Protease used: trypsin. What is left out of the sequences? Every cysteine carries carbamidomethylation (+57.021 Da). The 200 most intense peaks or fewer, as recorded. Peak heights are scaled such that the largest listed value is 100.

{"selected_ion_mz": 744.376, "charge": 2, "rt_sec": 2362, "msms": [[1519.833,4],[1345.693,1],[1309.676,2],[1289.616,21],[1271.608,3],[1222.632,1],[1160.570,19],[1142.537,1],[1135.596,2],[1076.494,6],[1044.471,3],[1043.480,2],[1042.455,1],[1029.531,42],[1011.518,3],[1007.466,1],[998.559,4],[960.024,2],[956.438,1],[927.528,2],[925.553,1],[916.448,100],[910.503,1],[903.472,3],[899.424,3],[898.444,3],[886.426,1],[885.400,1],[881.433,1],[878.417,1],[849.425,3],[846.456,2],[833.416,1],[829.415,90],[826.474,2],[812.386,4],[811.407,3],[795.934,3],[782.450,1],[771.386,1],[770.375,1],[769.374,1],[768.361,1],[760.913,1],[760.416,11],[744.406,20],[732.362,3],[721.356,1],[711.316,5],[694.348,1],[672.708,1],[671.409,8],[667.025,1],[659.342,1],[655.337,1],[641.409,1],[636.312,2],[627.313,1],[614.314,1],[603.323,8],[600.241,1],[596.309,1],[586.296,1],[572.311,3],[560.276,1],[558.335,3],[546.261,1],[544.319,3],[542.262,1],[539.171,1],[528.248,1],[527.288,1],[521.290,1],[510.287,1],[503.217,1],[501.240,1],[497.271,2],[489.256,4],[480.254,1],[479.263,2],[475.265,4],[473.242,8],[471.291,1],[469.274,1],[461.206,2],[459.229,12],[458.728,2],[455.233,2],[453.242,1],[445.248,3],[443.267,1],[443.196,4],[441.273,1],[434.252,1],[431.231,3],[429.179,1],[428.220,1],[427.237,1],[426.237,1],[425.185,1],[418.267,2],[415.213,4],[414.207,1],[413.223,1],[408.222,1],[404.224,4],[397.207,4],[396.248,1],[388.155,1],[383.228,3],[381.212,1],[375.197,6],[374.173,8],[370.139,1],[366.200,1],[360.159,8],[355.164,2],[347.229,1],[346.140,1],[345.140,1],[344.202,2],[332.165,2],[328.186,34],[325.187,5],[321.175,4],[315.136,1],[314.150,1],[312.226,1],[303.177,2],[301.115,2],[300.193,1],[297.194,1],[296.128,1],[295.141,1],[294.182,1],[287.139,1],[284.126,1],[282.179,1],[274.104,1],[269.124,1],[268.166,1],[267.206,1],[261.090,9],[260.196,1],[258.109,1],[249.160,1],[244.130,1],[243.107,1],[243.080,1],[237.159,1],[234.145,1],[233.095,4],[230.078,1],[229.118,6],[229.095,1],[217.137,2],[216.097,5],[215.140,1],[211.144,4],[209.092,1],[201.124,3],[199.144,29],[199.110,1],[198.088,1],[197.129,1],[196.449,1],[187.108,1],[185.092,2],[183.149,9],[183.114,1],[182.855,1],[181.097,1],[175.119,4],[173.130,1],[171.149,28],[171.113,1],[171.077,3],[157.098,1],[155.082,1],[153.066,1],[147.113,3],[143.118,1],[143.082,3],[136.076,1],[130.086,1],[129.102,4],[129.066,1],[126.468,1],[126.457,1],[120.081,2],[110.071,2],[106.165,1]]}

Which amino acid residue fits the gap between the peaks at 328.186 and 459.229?
Spacing 131.043 -> methionine (M), residue mass 131.040.

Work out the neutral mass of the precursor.
1486.737 Da, found by subtracting 1.00728 from the m/z and multiplying the difference by 2.

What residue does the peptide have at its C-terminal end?
Arginine, i.e. R.

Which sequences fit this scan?
VVEMLSPEQATQR
Confidence: 0.90

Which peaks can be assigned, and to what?
internal SP-CO = 157.098, a2 = 171.149, internal LS-CO = 173.130, y1 = 175.119, internal LS-H2O = 183.114, internal SP = 185.092, b2 = 199.144, internal LS = 201.124, internal VE = 229.118, internal EM-CO = 233.095, internal EM-H2O = 243.080, internal EQ = 258.109, internal EM = 261.090, a3 = 300.193, y2 = 303.177, b3 = 328.186, internal MLS = 332.165, internal VEM = 360.159, internal EML = 374.173, y3 = 404.224, y7(2+) = 415.213, a4 = 431.231, y8(2+) = 458.728, b4 = 459.229, internal EMLS = 461.206, internal VEML = 473.242, y4 = 475.265, a5 = 544.319, b5 = 572.311, y5-NH3 = 586.296, y5 = 603.323, y11-H2O(2+) = 636.312, b6 = 659.342, y6 = 732.362, y7-H2O = 811.407, y7-NH3 = 812.386, y7 = 829.415, y8-H2O = 898.444, y8-NH3 = 899.424, y8 = 916.448, y9-H2O = 1011.518, y9 = 1029.531, y10 = 1160.570, y11-H2O = 1271.608, y11 = 1289.616